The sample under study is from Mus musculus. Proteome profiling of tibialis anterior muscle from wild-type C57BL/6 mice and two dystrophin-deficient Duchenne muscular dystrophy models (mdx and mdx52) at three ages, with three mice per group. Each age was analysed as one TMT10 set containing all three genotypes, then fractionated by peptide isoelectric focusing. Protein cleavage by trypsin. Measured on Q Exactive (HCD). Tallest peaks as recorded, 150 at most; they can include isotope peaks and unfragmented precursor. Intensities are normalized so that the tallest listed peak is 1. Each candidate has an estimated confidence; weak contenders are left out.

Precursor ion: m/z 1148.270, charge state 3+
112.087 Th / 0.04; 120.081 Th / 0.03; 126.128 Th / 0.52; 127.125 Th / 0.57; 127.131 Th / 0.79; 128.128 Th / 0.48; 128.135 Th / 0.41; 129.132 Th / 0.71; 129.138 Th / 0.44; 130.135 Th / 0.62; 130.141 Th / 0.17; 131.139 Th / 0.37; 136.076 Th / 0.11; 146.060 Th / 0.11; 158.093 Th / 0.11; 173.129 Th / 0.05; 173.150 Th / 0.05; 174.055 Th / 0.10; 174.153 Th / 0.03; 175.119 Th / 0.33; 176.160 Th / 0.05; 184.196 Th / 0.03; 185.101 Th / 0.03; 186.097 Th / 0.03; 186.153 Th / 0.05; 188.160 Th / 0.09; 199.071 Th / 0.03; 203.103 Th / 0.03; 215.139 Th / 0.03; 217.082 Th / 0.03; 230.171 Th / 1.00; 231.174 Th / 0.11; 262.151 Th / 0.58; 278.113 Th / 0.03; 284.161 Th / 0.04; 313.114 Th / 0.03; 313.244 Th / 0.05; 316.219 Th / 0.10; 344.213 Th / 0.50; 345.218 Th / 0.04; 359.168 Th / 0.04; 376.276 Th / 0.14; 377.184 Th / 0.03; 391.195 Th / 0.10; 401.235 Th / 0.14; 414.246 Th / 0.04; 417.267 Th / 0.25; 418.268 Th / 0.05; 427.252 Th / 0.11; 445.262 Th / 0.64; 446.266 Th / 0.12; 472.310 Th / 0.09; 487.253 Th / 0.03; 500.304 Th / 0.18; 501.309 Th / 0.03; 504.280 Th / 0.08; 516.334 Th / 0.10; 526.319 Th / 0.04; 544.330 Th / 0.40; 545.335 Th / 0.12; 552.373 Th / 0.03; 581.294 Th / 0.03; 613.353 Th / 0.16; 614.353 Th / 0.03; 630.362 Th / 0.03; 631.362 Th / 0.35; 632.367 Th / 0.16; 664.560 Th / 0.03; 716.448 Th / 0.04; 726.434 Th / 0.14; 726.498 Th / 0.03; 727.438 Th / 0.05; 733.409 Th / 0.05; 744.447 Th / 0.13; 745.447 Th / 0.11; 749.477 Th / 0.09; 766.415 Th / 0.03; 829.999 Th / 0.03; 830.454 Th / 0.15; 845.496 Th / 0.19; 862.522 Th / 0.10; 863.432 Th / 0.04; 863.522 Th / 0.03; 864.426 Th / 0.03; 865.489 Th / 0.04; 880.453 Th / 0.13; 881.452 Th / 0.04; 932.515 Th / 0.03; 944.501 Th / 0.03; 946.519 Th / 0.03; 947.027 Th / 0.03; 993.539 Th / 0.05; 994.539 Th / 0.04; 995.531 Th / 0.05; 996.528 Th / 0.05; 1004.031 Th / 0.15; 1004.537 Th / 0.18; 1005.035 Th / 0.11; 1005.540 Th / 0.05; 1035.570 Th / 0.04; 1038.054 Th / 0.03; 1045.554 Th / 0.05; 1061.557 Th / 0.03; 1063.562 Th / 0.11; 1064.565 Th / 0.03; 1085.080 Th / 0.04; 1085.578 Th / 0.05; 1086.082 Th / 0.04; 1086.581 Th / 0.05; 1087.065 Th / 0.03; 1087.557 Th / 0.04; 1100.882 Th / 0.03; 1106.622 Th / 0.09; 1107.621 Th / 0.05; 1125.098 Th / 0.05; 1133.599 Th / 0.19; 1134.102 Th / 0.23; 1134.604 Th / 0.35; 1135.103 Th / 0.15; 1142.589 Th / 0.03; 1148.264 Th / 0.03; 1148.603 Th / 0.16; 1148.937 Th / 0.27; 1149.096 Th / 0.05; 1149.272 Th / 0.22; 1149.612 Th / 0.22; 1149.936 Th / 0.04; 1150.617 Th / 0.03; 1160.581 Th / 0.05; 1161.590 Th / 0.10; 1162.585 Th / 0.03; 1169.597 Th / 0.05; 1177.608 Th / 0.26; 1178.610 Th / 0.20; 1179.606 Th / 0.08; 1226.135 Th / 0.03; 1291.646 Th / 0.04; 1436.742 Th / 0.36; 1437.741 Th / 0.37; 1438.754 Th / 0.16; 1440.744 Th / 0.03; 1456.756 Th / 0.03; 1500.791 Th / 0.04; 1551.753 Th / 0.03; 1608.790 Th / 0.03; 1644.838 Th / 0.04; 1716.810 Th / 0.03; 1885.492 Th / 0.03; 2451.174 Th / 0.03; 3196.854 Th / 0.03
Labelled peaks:
- intact tag, 230.171
- tag reporter, 127.131
- tag reporter, 129.132
- b2, 445.262
- tag reporter, 130.135
- y2, 262.151
- tag reporter, 127.125
- tag reporter, 126.128
- b1, 344.213
- tag reporter, 128.128
- tag reporter, 129.138
- tag reporter, 128.135
- b3, 544.330
- tag reporter, 131.139
- y13+i, 1437.741
- y13, 1436.742
- y18^2+2i, 1134.604
- b4, 631.362
- y1, 175.119
- b8, 1177.608
- a2, 417.267
- y18^2+i, 1134.102
- a8, 1149.612
- b8+i, 1178.610
- b6, 845.496
- y18^2, 1133.599
- b13^2+i, 1004.537
- tag reporter, 130.141
- b4+i, 632.367
- y13+2i, 1438.754
- b4-H2O, 613.353
- b13^2, 1004.031
- y18^2+3i, 1135.103
- b5-H2O, 726.434
- b5, 744.447
- y7, 880.453
- b2+i, 446.266
- b3+i, 545.335
- intact tag+i, 231.174
- y1-NH3, 158.093
- b5+i, 745.447
- b7, 1063.562
- immonium Y, 136.076
- b13^2+2i, 1005.035
- b2-H2O, 427.252
- a3, 516.334
- y3, 391.195
- a1, 316.219
- y9, 1106.622
- b8+2i, 1179.606
- y4, 504.280
- y9+i, 1107.621
- y18-NH3^2, 1125.098
- y17^2+i, 1085.578
- b7-H2O, 1045.554
- b5-H2O+i, 727.438
- b8-NH3, 1160.581
- b13^2+3i, 1005.540
- internal PK(tmt)YD, 733.409
- y8, 993.539
- a2+i, 418.268
- b13-NH3^2, 995.531
- y17^2+3i, 1086.581
- y17^2+2i, 1086.082
- b1+i, 345.218
- y7+i, 881.452
- immonium R-NH3, 112.087
- a7, 1035.570
- y8+i, 994.539
- y7-NH3, 863.432
- b3-H2O, 526.319
- y17^2, 1085.080
- a5, 716.448
- a8+i, 1150.617
- p^3, 1148.264
- y4-NH3, 487.253
- internal PPK(tmt), 552.373
- internal LT, 215.139
- internal NY, 278.113
- b12^2+i, 947.027
- b7+i, 1064.565
- p-NH3^3, 1142.589
- y6, 766.415
- internal SE, 217.082
- b4-H2O+i, 614.353
- b12^2, 946.519
- internal SE-H2O, 199.071
- internal NYV, 377.184
Interpretation: (tmt)-NTVSLTW(diox)NPPK(tmt)YDGGSEIINYVLESR, highly likely, 90%
PTMs: a TMT 6/10/11-plex tag on the N-terminus, dioxidation on W7 and a TMT 6/10/11-plex tag on K11; Molecular formula: C148[13C]8H242N36[15N]2O49; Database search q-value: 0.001; From protein: Titin (Ttn, A2ASS6); Position in protein: 18520-18545; Organism: Mus musculus; Observed mass: 3441.788 Da